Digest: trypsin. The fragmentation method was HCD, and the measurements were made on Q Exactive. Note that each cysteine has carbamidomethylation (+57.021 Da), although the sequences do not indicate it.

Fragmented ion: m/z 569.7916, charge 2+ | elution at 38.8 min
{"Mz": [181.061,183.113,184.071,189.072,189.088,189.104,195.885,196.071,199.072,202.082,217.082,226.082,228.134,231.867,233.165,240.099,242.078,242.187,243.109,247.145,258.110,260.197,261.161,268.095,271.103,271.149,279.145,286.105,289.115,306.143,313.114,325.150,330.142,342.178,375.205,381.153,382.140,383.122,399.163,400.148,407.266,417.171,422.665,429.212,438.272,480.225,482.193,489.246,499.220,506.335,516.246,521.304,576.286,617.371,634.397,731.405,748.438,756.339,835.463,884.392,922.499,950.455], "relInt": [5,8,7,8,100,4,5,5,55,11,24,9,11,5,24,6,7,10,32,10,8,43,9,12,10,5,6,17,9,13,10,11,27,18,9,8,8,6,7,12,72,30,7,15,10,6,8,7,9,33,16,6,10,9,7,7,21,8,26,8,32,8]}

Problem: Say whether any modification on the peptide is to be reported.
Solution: No modifications to list.

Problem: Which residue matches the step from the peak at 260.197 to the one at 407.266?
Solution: Gap: 147.069 | Match: phenylalanine (F) | Residue mass: 147.068

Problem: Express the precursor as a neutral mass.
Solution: The expression (m/z − 1.00728) × 2 evaluates to 1137.569 Da.

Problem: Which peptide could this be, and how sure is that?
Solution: DTSSNQVFLK
ID confidence: 0.99
Alternatives: none found

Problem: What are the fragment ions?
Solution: 260.20: y2, 407.27: y3, 506.34: y4, 634.40: y5, 748.44: y6, 835.46: y7, 922.50: y8, 217.08: b2, 242.19: y2-H2O, 617.37: y5-NH3, 731.41: y6-NH3, 199.07: b2-H2O, 286.11: b3-H2O, 189.09: a2, 184.07: internal SN-H2O, 202.08: internal SN, 228.13: internal QV, 233.17: internal FL-CO, 243.11: internal NQ, 247.15: internal VF, 261.16: internal FL, 271.10: internal SSN-H2O, 289.12: internal SSN, 330.14: internal SNQ, 342.18: internal NQV, 375.21: internal QVF, 417.17: internal SSNQ, 429.21: internal SNQV, 489.25: internal NQVF